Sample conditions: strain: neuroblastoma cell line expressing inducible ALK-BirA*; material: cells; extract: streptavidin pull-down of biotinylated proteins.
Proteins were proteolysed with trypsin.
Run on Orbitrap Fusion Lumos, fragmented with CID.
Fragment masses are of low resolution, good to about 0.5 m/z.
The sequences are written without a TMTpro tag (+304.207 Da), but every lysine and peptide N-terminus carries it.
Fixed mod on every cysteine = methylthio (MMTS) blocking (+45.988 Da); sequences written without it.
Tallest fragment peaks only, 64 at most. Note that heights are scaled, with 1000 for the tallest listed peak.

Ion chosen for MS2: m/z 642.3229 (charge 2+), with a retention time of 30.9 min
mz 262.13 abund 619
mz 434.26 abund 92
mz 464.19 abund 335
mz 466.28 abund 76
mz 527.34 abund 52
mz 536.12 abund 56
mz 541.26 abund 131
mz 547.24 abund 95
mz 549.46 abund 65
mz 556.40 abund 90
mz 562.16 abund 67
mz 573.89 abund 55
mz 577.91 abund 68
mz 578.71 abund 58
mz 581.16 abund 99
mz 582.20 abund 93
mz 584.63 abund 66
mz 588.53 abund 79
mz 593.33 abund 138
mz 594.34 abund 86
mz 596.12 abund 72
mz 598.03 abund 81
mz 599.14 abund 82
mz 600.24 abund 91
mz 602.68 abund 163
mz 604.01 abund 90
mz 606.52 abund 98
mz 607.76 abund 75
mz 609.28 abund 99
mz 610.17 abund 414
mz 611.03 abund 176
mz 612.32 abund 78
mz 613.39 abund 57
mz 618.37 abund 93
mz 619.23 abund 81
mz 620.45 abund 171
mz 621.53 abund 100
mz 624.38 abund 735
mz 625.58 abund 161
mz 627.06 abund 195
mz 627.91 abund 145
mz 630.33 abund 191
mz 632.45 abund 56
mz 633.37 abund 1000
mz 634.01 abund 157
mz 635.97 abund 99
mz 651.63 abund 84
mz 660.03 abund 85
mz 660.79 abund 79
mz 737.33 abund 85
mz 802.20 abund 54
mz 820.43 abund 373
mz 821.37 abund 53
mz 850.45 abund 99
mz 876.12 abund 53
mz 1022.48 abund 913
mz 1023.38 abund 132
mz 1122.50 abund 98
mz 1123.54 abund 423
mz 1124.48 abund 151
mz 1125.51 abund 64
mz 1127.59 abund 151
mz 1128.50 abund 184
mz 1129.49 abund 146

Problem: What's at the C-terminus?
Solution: That is arginine (R).

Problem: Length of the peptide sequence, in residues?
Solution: Residue count: 9.

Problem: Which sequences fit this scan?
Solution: {"EIASDSDSR": "90%"}

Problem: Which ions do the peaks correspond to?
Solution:
* 633.37 = parent-H2O++
* 1022.48 = b7
* 262.13 = y2
* 820.43 = b5
* 464.19 = y4
* 1023.38 = b7 isotope
* 850.45 = y8
* 547.24 = b2
* 618.37 = b3
* 434.26 = b1
* 600.24 = b3-H2O
* 737.33 = y7
* 562.16 = y5-NH3
* 821.37 = b5 isotope

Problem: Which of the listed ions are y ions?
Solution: y2, y4, y7 and y8.

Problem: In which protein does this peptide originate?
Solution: Sorting nexin-29 (SNX29, Q8TEQ0), residues 33 to 41.